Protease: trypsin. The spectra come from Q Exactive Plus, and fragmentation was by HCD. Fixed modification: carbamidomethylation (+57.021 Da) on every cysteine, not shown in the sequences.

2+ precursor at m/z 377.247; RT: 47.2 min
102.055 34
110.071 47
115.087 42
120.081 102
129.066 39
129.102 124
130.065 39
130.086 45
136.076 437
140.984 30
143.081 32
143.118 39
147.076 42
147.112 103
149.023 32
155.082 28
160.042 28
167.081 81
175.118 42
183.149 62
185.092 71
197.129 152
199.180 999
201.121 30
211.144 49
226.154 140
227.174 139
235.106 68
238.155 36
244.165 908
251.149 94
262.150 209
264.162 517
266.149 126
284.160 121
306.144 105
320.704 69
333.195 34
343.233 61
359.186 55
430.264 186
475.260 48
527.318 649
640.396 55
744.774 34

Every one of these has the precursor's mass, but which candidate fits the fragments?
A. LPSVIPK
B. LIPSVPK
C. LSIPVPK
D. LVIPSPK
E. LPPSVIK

B.

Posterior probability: 0.99
Annotation: y1-H2O at 129.102 | y1-NH3 at 130.086 | y1 at 147.112 | PS-H2O internal at 167.081 | IP-CO internal at 183.149 | PS internal at 185.092 | VP internal at 197.129 | a2 at 199.180 | IP internal at 211.144 | y2-H2O at 226.154 | b2 at 227.174 | y2 at 244.165 | y5²⁺ at 264.162 | PSV-H2O internal at 266.149 | PSV internal at 284.160 | y6²⁺ at 320.704 | y3 at 343.233 | y4 at 430.264 | y5 at 527.318 | y6 at 640.396